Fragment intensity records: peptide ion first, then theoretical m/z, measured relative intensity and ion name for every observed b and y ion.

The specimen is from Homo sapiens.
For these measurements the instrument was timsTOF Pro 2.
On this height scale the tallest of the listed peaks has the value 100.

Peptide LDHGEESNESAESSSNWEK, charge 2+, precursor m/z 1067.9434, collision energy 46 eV
366.177, 76 b3
552.241, 76 b5
576.278, 50 y4
681.284, 60 b6
750.342, 40 y6
768.316, 68 b7
837.374, 47 y7
882.359, 21 b8
966.416, 40 y8
1011.401, 82 b9
1037.453, 15 y9
1098.433, 100 b10
1124.485, 45 y10
1298.513, 43 b12
1367.571, 48 y12

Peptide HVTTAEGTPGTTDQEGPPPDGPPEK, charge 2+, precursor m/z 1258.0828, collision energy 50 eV
510.267, 81 b5
527.282, 100 y5
797.379, 50 b8
836.415, 32 y8
1268.575, 43 b13

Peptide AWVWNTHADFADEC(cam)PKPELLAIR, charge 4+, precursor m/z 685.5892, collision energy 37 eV
258.124, 36 b2
357.192, 12 b3
359.240, 11 y3
406.255, 10 y7^2
470.303, 12 y8^2
472.324, 10 y4
518.829, 20 y9^2
541.246, 7 b9^2
543.271, 7 b4
585.408, 17 y5
598.845, 10 y10^2
657.314, 14 b5
663.366, 22 y11^2
714.451, 24 y6
720.879, 10 y12^2
756.398, 10 y13^2
811.504, 100 y7
829.932, 11 y14^2
887.446, 15 y15^2
922.964, 18 y16^2
939.599, 13 y8
991.494, 19 y17^2
1036.651, 21 y9
1042.017, 9 y18^2
1081.485, 6 b9
1099.039, 8 y19^2
1192.079, 7 y20^2
1196.682, 5 y10
1228.553, 4 b10
1325.725, 8 y11
1511.789, 4 y13
1658.857, 1 y14

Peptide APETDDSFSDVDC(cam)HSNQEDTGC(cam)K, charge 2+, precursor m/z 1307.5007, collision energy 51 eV
514.214, 87 b5
629.241, 100 b6
837.341, 29 y7
1279.496, 33 b12
1335.505, 65 y11
1450.532, 92 y12
1576.586, 68 b14

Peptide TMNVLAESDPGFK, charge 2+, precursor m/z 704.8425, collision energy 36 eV
347.138, 100 b3
351.203, 6 y3
446.207, 17 b4
448.255, 59 y4
559.291, 15 b5
563.282, 11 y5
630.328, 29 b6
650.314, 24 y6
779.357, 43 y7
846.403, 22 b8
850.394, 54 y8
963.478, 75 y9
1062.547, 12 y10
1176.589, 13 y11

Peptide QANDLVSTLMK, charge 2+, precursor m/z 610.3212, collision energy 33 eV
200.103, 51 b2
278.153, 70 y2
314.146, 22 b3
391.237, 48 y3
429.173, 16 b4
492.285, 43 y4
542.257, 25 b5
579.317, 100 y5
641.325, 30 b6
678.385, 69 y6
791.470, 85 y7
829.405, 16 b8
906.496, 38 y8
1020.539, 24 y9
1091.577, 29 y10

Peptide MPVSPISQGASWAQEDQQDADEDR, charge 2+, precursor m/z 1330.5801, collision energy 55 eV
534.215, 88 y4
605.253, 73 y5
625.338, 100 b6
720.279, 59 y6
848.338, 59 y7
897.450, 64 b9
1055.519, 61 b11
1091.424, 91 y9
1440.694, 65 b14

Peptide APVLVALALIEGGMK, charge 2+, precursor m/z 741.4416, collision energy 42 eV
268.166, 57 b3
381.250, 64 b4
392.196, 52 y4
480.318, 28 b5
521.239, 37 y5
551.355, 61 b6
634.323, 60 y6
664.439, 54 b7
735.476, 17 b8
747.407, 100 y7
818.444, 31 y8
931.528, 13 y9
1002.565, 28 y10
1101.634, 62 y11
1214.718, 24 y12
1313.786, 19 y13
1410.839, 20 y14